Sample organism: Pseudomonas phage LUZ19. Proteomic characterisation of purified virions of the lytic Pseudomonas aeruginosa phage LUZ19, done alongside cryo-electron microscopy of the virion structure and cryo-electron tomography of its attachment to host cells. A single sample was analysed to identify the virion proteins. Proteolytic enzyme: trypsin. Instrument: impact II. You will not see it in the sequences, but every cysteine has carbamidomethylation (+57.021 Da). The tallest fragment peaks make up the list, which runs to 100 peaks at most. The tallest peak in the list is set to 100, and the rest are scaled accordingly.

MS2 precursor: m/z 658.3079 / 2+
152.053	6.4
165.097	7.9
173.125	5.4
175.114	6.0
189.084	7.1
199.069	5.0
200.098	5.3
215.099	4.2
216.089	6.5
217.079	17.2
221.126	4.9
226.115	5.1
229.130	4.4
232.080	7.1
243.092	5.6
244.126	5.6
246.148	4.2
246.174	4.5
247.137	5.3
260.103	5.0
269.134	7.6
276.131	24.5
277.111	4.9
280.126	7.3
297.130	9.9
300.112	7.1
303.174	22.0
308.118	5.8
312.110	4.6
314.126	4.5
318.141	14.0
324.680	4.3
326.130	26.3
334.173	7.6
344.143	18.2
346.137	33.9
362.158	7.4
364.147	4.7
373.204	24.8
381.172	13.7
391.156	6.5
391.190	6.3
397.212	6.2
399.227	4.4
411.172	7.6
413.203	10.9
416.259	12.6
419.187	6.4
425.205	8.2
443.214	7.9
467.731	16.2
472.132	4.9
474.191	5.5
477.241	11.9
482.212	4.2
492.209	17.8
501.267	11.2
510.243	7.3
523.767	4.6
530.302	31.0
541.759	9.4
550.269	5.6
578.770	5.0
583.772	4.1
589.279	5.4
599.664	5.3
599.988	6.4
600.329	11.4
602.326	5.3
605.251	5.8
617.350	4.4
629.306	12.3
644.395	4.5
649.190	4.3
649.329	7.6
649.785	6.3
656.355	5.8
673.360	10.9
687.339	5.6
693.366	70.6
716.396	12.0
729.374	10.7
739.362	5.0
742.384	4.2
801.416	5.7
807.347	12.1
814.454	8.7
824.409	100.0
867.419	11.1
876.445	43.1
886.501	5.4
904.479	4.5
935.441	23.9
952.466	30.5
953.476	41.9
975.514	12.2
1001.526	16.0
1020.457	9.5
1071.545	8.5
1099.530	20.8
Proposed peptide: DTFQMYNIGAR (prob. 99%)
Modifications: none; Precursor mass error: -1.1 ppm; Explained intensity: 38%; Backbone bonds with an ion: 7 of 10; Protein: Major capsid protein (gp32, A9J7B7); Species: Pseudomonas phage; Peptide ends: one end was not made by the enzyme; Order not fixed by the main ion series: D1-T2, G9-R11
Identified fragments:
mz,ion
303.174,y3+
416.259,y4+
530.302,y5+
693.366,y6+
824.409,y7+
952.466,y8+
1099.530,y9+
550.269,y9++
217.079,b2+
364.147,b3+
492.209,b4+
229.130,y2-NH3+
399.227,y4-NH3+
935.441,y8-NH3+
541.759,y9-NH3++
199.069,b2-H2O+
346.137,b3-H2O+
474.191,b4-H2O+
189.084,a2+
649.785,precursor-NH3++